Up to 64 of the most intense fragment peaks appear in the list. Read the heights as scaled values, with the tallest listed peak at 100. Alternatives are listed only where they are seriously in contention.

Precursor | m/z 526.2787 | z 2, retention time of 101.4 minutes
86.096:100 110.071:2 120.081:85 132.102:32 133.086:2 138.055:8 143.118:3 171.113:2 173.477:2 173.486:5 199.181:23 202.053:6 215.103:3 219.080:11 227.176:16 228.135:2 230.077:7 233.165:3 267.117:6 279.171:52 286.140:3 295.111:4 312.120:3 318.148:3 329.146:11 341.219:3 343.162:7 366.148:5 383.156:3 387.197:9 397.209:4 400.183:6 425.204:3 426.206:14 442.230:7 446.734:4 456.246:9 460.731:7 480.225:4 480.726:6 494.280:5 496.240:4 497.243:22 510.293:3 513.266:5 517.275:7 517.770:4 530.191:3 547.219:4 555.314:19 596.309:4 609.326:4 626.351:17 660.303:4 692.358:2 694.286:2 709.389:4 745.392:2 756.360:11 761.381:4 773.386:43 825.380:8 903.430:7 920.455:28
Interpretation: ILNDVAM[+15.9949]FL (0.99)
Modified residues: oxidation on M7 | Calculated monoisotopic mass: 1050.5420 Da | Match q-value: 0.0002 | From protein: RUS family member 1 (RUSF1, Q96GQ5) | Residues: 170-178 | Organism: Homo sapiens | Precursor neutral mass: 1050.543 Da
What each peak is:
- Imm-L/I, 86.096
- Imm-F, 120.081
- y1, 132.102
- internal VA-CO, 143.118
- internal VA, 171.113
- a2, 199.181
- internal DV, 215.103
- internal AM[+15.9949], 219.080
- b2, 227.176
- internal LN, 228.135
- internal ND, 230.077
- internal M[+15.9949]F-CO, 267.117
- y2, 279.171
- internal DVA, 286.140
- internal M[+15.9949]F, 295.111
- internal VAM[+15.9949], 318.148
- internal NDV, 329.146
- b3, 341.219
- internal LND, 343.162
- internal AM[+15.9949]F, 366.148
- internal NDVA, 400.183
- y3, 426.206
- internal LNDV, 442.230
- b4, 456.246
- p-CH4SO²⁺, 494.280
- y4, 497.243
- p-H2O²⁺, 517.275
- p-NH3²⁺, 517.770
- b5, 555.314
- y5, 596.309
- b6-NH3, 609.326
- b6, 626.351
- b7-CH4SO, 709.389
- a7, 745.392
- b7-NH3, 756.360
- y7-CH4SO, 761.381
- b7, 773.386
- y7, 825.380
- b8-NH3, 903.430
- b8, 920.455

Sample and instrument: Sample source (organism): Homo sapiens. The sample: run type: fraction series; strain: SK-N-MC expressing HLA-A*02:01; material: cells; health: Ewing sarcoma; treatment: interferon gamma; dose: 100 IU/mL; time: 24 h; extract: HLA class I peptides (bb7.2 immunoprecipitation); fraction: 2. There was no protease digestion in this experiment. Acquisition details: instrument Orbitrap Fusion, fragmentation HCD.